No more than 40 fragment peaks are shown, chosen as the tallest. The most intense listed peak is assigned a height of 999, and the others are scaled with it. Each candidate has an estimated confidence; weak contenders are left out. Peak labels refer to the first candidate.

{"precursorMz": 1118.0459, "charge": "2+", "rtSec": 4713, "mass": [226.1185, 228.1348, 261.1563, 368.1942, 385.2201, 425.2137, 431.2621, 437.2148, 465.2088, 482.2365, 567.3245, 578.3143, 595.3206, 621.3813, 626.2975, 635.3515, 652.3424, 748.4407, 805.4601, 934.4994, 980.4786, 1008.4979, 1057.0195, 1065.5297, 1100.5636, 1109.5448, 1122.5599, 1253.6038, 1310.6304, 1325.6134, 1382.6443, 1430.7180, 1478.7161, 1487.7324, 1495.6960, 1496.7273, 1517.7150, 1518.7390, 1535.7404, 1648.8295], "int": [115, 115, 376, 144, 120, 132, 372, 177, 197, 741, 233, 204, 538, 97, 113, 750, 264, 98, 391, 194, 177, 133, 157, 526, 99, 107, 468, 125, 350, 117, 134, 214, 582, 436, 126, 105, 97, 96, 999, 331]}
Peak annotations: 1535.7404 is y16+; 635.3515 is y6+; 1478.7161 is y15+; 1065.5297 is y10+; 1122.5599 is y11+; 805.4601 is y8+; 261.1563 is y2+; 431.2621 is y4+; 1310.6304 is y13+; 1648.8295 is y17+; 934.4994 is y9+; 1253.6038 is y12+; 228.1348 is b2+; 226.1185 is GPA internal; 748.4407 is y7+; 1517.7150 is y16-H2O+
Candidate: (+57.02)-GIGMGNIGPAGMGMEGIGFGINK (doubtful, 25%)

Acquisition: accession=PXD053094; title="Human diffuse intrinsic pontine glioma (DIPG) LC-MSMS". Sample source (organism): Homo sapiens. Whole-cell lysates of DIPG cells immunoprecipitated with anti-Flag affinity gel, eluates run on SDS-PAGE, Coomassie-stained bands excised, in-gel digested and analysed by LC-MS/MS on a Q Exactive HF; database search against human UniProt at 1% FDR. Recorded for this sample: material: anti-Flag immunoprecipitate from whole-cell lysate; extract: Flag affinity pull-down, SDS-PAGE gel bands. Enzyme used for proteolysis: trypsin. MS instrument: Q Exactive HF | fragmentation: HCD.